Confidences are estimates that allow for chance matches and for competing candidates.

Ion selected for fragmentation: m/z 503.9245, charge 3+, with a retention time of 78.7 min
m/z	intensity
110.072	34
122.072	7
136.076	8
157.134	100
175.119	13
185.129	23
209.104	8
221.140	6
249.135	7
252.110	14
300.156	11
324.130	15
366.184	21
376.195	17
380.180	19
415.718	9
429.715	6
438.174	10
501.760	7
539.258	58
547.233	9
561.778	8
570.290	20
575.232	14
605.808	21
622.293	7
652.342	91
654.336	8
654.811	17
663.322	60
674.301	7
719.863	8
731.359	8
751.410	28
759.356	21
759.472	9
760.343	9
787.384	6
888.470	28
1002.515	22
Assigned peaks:
175.119: y1+ +R
376.195: y3+ +SN
539.258: y4+ +Y
652.342: y5+ +L
751.410: y6+ +V
888.470: y7+ +H
1002.515: y8+ +N
501.760: y8++
570.290: y9++ +H
605.808: y10++ +A
663.322: y11++ +D
719.863: y12++ +L
185.129: b2+ +AL
300.156: b3+ +D
622.293: b6+ +AHN
759.356: b7+ +H
380.180: b7++
429.715: b8++ +V
561.778: y9-NH3++
654.811: y11-NH3++
157.134: a2+
731.359: a7+
209.104: int AH
252.110: int HN
324.130: int DAH
438.174: int DAHN
110.072: immonium H
136.076: immonium Y
Putative IDs:
* ALDAHNHVLYSNR, 99%
PTMs: none
Formula: C65H100N22O20
Calculated mass: 1508.7484 Da
Organism: Gallus gallus
Measured neutral mass: 1508.752 Da
Order not shown by the fragments: S11-N12

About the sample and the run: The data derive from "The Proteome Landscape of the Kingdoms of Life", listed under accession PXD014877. Conditions of this sample: organism: Gallus gallus; fraction: high-pH fraction 7. Enzymatic digestion was performed using trypsin. Acquisition: HCD on Q Exactive.